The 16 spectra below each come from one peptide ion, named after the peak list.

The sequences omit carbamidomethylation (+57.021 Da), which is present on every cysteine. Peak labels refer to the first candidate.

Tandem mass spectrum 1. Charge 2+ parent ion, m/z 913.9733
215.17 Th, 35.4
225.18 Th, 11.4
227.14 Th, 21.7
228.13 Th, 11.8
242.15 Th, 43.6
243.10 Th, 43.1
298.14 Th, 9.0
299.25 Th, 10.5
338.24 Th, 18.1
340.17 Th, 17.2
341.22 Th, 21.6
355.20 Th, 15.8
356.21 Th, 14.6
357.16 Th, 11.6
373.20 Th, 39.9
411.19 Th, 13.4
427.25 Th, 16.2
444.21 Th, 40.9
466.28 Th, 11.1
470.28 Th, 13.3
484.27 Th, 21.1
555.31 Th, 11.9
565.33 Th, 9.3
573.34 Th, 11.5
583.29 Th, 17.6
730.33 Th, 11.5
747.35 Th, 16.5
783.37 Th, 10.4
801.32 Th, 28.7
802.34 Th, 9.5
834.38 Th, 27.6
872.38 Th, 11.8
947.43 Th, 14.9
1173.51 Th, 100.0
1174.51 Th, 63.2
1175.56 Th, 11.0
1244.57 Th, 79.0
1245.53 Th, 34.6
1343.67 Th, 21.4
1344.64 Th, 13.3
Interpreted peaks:
y3 373.20
y4 444.21
y5 573.34
y7 747.35
y8 834.38
y9 947.43
y11 1173.51
y12 1244.57
y13 1343.67
b4 484.27
b5 583.29
y3-H2O 355.20
y4-NH3 427.25
y7-NH3 730.33
b2-H2O 225.18
b3-H2O 338.24
b4-H2O 466.28
b5-H2O 565.33
a2 215.17
a5 555.31
y11+i 1174.51
y12+i 1245.53
y13+i 1344.64
Leading candidate: EIIQVAPEISSSEAPEK 99%
Mods: none
Elemental formula: C79H131N19O30
Cleavages seen: 9 of 16
Order not fixed by the main ion series: E1-Q4, P7-E8, P15-K17

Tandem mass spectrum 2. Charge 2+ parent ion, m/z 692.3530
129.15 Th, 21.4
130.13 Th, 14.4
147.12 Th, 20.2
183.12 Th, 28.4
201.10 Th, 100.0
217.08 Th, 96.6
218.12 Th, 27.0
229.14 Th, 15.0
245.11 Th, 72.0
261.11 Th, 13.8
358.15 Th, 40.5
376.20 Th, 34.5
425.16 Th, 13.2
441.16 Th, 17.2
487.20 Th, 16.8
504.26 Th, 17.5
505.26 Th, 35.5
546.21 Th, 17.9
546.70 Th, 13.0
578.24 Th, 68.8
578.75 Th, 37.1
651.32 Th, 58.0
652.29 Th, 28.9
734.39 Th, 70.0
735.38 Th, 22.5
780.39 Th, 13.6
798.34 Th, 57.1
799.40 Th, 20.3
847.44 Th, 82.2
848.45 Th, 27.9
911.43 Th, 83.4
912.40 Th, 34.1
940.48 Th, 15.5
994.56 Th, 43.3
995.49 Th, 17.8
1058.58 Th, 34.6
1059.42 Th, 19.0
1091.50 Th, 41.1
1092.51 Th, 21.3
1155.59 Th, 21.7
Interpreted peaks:
y1 147.12
y2 218.12
y4 376.20
y5 504.26
y6 651.32
y7 798.34
y8 911.43
y9 1058.58
y10 1155.59
y10^2 578.24
b2 229.14
y1-H2O 129.15
y4-H2O 358.15
y5-NH3 487.20
y7-H2O 780.39
a2 201.10
y6+i 652.29
y7+i 799.40
y8+i 912.40
y9+i 1059.42
Leading candidate: EVPFLM(ox)FQSAAK 99%
Mods: oxidation on M6
Elemental formula: C64H98N14O18S
Cleavages seen: 9 of 11
Order not fixed by the main ion series: E1-V2, S9-A10

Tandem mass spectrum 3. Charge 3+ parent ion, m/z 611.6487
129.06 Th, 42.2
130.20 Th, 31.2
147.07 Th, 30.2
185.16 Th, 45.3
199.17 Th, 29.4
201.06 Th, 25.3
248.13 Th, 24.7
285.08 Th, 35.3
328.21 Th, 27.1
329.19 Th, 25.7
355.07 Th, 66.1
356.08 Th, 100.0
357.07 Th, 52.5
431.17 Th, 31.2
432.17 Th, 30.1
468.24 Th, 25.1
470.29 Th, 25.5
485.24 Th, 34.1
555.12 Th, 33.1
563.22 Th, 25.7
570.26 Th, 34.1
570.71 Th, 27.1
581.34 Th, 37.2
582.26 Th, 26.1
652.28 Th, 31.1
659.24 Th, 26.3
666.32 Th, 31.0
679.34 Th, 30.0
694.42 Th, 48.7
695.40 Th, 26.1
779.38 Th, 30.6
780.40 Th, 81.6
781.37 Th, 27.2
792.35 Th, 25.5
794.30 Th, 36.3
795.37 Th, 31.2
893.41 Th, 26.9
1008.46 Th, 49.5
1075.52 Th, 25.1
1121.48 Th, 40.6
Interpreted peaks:
y1 147.07
y2 248.13
y6 679.34
y7 794.30
y10^2 570.26
b4 468.24
b5 581.34
b6 694.42
y1-H2O 129.06
b6+i 695.40
Leading candidate: PKLEIIPTM(ox)DSQSETK 90%
Mods: oxidation on M9
Elemental formula: C78H133N19O29S
Cleavages seen: 7 of 15
Order not fixed by the main ion series: P1-E4, P7-M9, S11-E14

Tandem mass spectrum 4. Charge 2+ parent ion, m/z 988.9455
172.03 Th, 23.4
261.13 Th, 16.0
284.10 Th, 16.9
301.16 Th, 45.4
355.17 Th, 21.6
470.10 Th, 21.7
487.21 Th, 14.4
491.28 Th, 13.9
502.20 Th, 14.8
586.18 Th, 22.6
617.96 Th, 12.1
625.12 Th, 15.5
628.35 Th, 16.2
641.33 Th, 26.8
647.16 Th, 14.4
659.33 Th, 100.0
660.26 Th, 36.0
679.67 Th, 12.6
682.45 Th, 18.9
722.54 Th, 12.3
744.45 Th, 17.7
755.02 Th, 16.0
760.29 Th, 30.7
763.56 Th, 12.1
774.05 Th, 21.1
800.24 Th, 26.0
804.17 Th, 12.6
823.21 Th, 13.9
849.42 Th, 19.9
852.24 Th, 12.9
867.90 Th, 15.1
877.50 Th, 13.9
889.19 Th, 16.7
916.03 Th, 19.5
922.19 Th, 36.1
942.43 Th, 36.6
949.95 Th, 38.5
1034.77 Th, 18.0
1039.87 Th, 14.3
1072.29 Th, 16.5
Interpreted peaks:
y3 261.13
y5 491.28
y7 659.33
y8 760.29
b2 172.03
b3 301.16
b4 487.21
b5 586.18
y7-H2O 641.33
b3-NH3 284.10
b4-NH3 470.10
y7+i 660.26
Leading candidate: NGEWVDENSSVTPATEGGK 90%
Mods: none
Elemental formula: C82H125N23O34
Cleavages seen: 8 of 18
Order not fixed by the main ion series: N1-G2, D6-V11, P13-A14, T15-E16, G17-K19

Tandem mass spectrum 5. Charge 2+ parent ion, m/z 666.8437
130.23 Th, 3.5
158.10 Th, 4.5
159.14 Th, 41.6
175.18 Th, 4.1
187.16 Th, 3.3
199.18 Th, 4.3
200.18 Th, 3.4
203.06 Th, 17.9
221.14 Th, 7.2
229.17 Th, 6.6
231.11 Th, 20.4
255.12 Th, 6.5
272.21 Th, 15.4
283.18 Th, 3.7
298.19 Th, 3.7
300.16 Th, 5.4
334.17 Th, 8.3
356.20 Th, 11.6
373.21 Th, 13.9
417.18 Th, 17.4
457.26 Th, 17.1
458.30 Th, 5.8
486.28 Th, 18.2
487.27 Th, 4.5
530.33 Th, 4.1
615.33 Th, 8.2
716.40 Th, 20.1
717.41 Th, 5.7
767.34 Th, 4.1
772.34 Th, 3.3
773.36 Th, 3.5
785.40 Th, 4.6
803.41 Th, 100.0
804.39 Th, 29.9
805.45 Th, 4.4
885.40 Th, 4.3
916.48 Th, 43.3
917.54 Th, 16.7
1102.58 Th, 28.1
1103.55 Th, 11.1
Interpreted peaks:
y1 175.18
y3 373.21
y4 486.28
y5 615.33
y6 716.40
y7 803.41
y8 916.48
y9 1102.58
b2 231.11
b3 417.18
b4 530.33
y1-NH3 158.10
y3-NH3 356.20
y7-H2O 785.40
a2 203.06
imm(W) 159.14
y4+i 487.27
y6+i 717.41
y7+i 804.39
y8+i 917.54
y9+i 1103.55
Leading candidate: TEWLSTELPTR 98%
Mods: none
Elemental formula: C59H93N15O20
Cleavages seen: 8 of 10
Order not fixed by the main ion series: T1-E2, P9-T10

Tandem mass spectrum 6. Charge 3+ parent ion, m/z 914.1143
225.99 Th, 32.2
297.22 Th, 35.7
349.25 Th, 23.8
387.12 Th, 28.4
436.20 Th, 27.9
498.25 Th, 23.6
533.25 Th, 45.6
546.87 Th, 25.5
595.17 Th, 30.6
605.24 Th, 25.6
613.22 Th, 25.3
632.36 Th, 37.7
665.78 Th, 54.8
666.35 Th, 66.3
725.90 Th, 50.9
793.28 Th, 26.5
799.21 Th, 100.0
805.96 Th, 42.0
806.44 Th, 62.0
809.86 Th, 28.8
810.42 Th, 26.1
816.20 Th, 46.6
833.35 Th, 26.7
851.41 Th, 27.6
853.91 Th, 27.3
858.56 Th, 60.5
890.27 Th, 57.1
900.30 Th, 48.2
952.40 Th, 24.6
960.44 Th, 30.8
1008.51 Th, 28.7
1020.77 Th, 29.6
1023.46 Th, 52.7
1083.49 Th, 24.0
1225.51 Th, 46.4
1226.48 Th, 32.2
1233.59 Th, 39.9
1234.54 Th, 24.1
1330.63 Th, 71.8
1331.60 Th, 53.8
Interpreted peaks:
y3 349.25
y4 436.20
y8 851.41
y9 952.40
y10 1023.46
y12 1233.59
y13 1330.63
y13^2 665.78
b5 498.25
y8-H2O 833.35
b8-H2O 793.28
y12+i 1234.54
y13+i 1331.60
Leading candidate: SNPAQITVEVENQPPIATDDNASTTK 90%
Mods: none
Elemental formula: C114H186N32O46
Cleavages seen: 8 of 25
Order not fixed by the main ion series: S1-Q5, I6-Q13, P15-I16, D19-A22, T24-K26

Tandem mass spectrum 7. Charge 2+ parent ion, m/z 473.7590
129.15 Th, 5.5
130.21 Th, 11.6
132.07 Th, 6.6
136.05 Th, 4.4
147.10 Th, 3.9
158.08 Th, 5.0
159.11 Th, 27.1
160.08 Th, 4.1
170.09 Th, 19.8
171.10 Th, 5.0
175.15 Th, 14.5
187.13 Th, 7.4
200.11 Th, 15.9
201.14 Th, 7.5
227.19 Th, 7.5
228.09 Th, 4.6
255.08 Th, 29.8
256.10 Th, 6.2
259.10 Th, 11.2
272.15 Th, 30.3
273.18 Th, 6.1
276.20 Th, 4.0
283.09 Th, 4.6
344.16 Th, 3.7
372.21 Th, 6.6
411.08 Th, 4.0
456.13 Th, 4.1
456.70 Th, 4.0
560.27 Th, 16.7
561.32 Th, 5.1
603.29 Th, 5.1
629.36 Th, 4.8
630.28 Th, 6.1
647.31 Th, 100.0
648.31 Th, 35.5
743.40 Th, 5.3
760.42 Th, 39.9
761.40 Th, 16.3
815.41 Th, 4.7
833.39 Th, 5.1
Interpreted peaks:
y1 175.15
y2 276.20
y5 560.27
y6 647.31
y7 760.42
y1-NH3 158.08
y2-NH3 259.10
y6-H2O 629.36
y6-NH3 630.28
y7-NH3 743.40
a2 272.15
y5+i 561.32
y6+i 648.31
y7+i 761.40
Leading candidate: WLSGNLTR 99%
Mods: none
Elemental formula: C42H67N13O12
Cleavages seen: 5 of 7
Order not fixed by the main ion series: G4-L6

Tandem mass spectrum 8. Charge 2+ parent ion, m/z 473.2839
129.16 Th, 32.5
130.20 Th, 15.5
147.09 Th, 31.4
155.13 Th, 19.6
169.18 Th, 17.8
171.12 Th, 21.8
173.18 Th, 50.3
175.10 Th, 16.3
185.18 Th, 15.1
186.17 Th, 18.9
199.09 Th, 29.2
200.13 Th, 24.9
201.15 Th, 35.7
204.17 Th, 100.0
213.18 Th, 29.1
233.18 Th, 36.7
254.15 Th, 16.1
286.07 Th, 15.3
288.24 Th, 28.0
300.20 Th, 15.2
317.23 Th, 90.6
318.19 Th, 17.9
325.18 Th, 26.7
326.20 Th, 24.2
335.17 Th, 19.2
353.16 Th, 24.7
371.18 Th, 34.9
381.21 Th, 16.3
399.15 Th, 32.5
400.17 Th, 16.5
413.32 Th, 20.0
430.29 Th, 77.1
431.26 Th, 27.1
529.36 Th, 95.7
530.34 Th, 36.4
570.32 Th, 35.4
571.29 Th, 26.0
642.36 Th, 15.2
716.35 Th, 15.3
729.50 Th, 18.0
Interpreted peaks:
y1 147.09
y2 204.17
y3 317.23
y4 430.29
y5 529.36
y6 642.36
y7 729.50
y1-H2O 129.16
y2-H2O 186.17
y3-NH3 300.20
b2-H2O 199.09
b3-H2O 286.07
b4-H2O 399.15
y4+i 431.26
y5+i 530.34
Leading candidate: ESSIVLIGK 99%
Mods: none
Elemental formula: C42H76N10O14
Cleavages seen: 7 of 8
Order not fixed by the main ion series: E1-S2

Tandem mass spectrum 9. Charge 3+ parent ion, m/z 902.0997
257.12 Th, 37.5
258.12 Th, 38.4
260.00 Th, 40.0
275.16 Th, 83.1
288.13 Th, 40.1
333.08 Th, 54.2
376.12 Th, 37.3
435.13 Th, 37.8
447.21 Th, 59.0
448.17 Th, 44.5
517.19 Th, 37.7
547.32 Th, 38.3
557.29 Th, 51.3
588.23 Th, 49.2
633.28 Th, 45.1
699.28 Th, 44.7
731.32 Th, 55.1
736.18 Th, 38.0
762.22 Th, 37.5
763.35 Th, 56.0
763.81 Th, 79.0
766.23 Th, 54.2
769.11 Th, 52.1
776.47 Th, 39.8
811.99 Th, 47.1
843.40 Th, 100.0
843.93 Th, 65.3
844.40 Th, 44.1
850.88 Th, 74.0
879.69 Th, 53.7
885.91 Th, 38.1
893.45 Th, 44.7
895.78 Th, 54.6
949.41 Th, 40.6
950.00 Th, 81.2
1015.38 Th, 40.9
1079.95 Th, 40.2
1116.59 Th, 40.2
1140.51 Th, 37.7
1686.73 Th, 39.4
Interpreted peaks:
y2 275.16
y4 447.21
y10 1116.59
y14^2 763.81
y17^2 949.41
b2 260.00
b5 547.32
b18^2 1015.38
y2-H2O 257.12
y15^2 or b15^2 843.40
b19^2 or y19^2 1079.95
Leading candidate: VCGDDFLLVCPGVRPSWAEVGDQK 90%
Mods: only the fixed ones
Elemental formula: C118H182N32O37S2
Cleavages seen: 8 of 23
Order not fixed by the main ion series: V1-C2, G3-D5, F6-L7, L8-C10, P11-R14, P15-A18, E19-V20, G21-D22, Q23-K24

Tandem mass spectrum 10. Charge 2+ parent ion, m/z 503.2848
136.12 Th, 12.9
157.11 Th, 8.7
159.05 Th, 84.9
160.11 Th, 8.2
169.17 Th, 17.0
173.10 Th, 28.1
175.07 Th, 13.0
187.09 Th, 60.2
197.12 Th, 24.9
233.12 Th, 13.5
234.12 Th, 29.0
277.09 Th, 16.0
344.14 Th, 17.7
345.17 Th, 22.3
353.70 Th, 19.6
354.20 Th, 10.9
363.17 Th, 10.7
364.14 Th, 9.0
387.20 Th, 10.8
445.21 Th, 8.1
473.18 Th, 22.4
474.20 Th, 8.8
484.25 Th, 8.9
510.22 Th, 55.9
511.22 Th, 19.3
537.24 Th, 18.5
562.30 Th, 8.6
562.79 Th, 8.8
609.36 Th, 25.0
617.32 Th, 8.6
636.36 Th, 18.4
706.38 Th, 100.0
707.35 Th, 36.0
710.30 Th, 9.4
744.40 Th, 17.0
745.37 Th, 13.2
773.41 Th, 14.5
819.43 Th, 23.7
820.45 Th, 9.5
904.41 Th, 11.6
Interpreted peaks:
y2 234.12
y3 363.17
y4 510.22
y5 609.36
y6 706.38
y6^2 353.70
y7 819.43
b2 187.09
y3-H2O 345.17
b2-H2O 169.17
a2 159.05
a7 744.40
y4+i 511.22
y6+i 707.35
y7+i 820.45
Leading candidate: SVLPVFESK 99%
Mods: none
Elemental formula: C47H76N10O14
Cleavages seen: 6 of 8
Order not fixed by the main ion series: S1-V2, S8-K9

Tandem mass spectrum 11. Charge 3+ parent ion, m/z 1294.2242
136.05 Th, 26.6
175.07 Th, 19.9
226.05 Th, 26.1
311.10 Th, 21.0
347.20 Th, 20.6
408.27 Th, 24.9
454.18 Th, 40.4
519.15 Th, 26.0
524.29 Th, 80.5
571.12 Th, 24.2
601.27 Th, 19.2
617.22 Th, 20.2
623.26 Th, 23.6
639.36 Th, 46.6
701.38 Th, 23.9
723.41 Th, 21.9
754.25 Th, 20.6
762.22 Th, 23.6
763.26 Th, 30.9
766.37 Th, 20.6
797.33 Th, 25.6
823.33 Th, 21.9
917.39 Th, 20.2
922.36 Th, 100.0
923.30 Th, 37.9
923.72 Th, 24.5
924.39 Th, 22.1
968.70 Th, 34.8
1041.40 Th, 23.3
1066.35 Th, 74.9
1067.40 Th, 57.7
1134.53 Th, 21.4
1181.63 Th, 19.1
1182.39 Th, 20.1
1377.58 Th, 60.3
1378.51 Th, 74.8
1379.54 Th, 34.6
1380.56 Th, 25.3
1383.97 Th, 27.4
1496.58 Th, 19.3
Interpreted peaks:
y1 175.07
y4 524.29
y5 639.36
y6 754.25
y8 922.36
y10 1066.35
y11 1181.63
y13 1377.58
y24^2 1383.97
b7-NH3 797.33
b9-NH3 1041.40
a6 623.26
imm(Y) 136.05
y8+i 923.30
y10+i 1067.40
Leading candidate: YTNNASYFPGFTPQIDM(ox)FYETPVDGSPADDSFDR 90%
Mods: oxidation on M17
Elemental formula: C174H238N40O60S
Cleavages seen: 9 of 33
Order not fixed by the main ion series: Y1-G10, F11-T21, P22-V23, G25-S26, P27-A28, S31-D33

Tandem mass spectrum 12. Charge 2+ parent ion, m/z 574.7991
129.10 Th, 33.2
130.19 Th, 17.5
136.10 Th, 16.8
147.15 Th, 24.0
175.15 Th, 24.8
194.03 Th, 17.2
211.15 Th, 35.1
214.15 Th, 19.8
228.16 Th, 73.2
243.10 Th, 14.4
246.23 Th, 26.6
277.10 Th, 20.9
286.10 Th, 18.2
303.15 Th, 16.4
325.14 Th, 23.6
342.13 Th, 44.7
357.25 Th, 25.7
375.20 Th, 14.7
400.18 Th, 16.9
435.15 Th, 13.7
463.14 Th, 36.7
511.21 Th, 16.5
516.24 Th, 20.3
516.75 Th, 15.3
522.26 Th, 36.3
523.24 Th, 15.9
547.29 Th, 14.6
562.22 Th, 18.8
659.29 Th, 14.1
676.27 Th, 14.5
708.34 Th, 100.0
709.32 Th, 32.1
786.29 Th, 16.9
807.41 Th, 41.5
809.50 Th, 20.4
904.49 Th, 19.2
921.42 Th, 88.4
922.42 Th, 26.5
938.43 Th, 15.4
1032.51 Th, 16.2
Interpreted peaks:
y1 147.15
y2 246.23
y3 375.20
y4 522.26
y6 708.34
y7 807.41
y8 921.42
b2 228.16
b3 342.13
y1-H2O 129.10
y3-H2O 357.25
y8-NH3 904.49
y9-NH3 1032.51
y9-H2O^2 516.24
b2-NH3 211.15
b3-NH3 325.14
y4+i 523.24
y6+i 709.32
y8+i 922.42
Leading candidate: VQNVGEFEVK 99%
Mods: none
Elemental formula: C51H81N13O17
Cleavages seen: 7 of 9
Order not fixed by the main ion series: V1-Q2, G5-E6

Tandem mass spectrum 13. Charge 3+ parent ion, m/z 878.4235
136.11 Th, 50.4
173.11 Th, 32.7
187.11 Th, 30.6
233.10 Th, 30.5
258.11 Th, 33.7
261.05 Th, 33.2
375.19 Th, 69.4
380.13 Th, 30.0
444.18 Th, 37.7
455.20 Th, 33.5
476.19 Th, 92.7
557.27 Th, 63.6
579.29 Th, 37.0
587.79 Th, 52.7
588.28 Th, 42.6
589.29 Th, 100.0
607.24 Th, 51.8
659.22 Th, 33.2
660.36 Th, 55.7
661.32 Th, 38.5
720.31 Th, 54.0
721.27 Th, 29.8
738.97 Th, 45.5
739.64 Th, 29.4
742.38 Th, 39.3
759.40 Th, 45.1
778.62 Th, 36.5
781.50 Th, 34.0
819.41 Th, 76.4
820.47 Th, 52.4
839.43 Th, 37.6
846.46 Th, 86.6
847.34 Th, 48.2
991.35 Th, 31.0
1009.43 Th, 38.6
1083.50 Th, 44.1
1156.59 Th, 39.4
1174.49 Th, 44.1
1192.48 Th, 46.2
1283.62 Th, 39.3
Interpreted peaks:
y3 375.19
y4 476.19
y5 589.29
y6 660.36
y7 759.40
y8 846.46
y9 1009.43
y10 1156.59
b5 607.24
b6 720.31
b7 819.41
b9 991.35
b11 1192.48
b14^2 739.64
b11-H2O 1174.49
a2 233.10
y2 or b2 261.05
imm(Y) 136.11
b7+i 820.47
y8+i 847.34
Leading candidate: YPSCVLVGDNSVGEFYSVALTNNK 99%
Mods: only the fixed ones
Elemental formula: C116H177N29O39S
Cleavages seen: 13 of 23
Order not fixed by the main ion series: Y1-V5, G8-D9, N10-S11, V12-E14, N22-K24

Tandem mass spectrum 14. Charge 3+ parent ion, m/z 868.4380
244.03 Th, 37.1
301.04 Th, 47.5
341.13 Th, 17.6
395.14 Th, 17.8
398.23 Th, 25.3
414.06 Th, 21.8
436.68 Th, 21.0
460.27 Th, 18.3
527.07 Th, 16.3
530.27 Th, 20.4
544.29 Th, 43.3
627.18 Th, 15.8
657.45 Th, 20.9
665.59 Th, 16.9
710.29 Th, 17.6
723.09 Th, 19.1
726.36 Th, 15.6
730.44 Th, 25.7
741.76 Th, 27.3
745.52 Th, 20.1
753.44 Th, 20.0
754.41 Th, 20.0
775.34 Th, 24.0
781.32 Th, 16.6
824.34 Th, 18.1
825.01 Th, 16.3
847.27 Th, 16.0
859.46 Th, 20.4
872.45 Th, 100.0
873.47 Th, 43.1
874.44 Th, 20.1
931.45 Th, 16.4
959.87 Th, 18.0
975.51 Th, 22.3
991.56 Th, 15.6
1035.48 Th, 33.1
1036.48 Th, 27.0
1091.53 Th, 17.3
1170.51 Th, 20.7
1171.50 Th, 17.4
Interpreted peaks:
y7 775.34
y8 872.45
y8^2 436.68
y9 1035.48
b2 244.03
b3 301.04
b4 414.06
b5 527.07
y4-H2O 460.27
b7-NH3 710.29
y15^2 or b8-NH3 824.34
y8+i 873.47
y9+i 1036.48
Leading candidate: DQGLIEANDLNNSAIYPPAELFAK 90%
Mods: none
Elemental formula: C116H179N29O39
Cleavages seen: 7 of 23
Order not fixed by the main ion series: D1-Q2, E6-I15, P18-K24

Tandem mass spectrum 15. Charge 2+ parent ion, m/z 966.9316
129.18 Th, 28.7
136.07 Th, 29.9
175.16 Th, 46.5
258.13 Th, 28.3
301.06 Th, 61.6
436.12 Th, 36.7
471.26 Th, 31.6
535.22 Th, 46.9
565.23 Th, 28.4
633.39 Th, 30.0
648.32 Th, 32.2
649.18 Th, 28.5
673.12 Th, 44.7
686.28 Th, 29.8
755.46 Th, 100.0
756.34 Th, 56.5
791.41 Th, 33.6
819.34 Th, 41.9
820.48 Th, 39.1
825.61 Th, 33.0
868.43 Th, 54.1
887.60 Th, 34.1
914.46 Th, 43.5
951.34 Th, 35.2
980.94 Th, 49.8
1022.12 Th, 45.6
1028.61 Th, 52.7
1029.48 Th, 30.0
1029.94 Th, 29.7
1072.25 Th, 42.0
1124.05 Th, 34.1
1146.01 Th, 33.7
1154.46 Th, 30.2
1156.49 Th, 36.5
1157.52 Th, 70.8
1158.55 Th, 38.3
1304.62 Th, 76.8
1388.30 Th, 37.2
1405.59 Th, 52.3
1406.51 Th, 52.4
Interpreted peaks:
y1 175.16
y4 535.22
y5 648.32
y7 819.34
b4 301.06
b6 565.23
imm(Y) 136.07
Leading candidate: GGADYTFECIGNINVM(ox)R 90%
Mods: oxidation on M16
Elemental formula: C81H125N23O28S2
Cleavages seen: 6 of 16
Order not fixed by the main ion series: G1-D4, Y5-T6, F7-I10, G11-N12, N14-M16

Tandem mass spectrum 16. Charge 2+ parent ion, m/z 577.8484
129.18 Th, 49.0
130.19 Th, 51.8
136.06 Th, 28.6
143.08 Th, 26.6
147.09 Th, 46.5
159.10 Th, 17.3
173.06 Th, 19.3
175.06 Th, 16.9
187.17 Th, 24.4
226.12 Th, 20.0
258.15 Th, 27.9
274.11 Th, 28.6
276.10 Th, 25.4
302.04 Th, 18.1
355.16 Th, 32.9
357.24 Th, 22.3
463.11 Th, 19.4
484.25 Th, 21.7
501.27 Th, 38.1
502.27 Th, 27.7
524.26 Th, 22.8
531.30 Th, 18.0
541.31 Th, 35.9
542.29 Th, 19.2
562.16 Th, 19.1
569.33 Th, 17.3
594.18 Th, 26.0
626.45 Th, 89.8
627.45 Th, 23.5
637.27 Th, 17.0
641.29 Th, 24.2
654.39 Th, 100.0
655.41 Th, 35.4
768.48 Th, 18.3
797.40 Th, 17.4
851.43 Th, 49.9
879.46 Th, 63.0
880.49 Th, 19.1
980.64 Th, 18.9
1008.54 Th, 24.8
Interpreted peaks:
y1 147.09
y2 276.10
y4 501.27
b5 541.31
b6 654.39
b8 879.46
b9 1008.54
y2-H2O 258.15
y4-NH3 484.25
b5-NH3 524.26
a1 129.18
y9-H2O or a9 980.64
b6+i 655.41
b8+i 880.49
Leading candidate: RLGITLPQEK 90%
Mods: none
Elemental formula: C51H91N15O15
Cleavages seen: 4 of 9
Order not fixed by the main ion series: R1-T5, P7-Q8

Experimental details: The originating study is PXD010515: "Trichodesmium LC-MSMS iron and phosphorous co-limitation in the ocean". Origin (species): Trichodesmium erythraeum IMS101. Sample details: strain: IMS101. Proteins were digested with trypsin. Data acquired on Orbitrap Fusion. Low-resolution MS/MS; allow 0.5 m/z on fragment masses.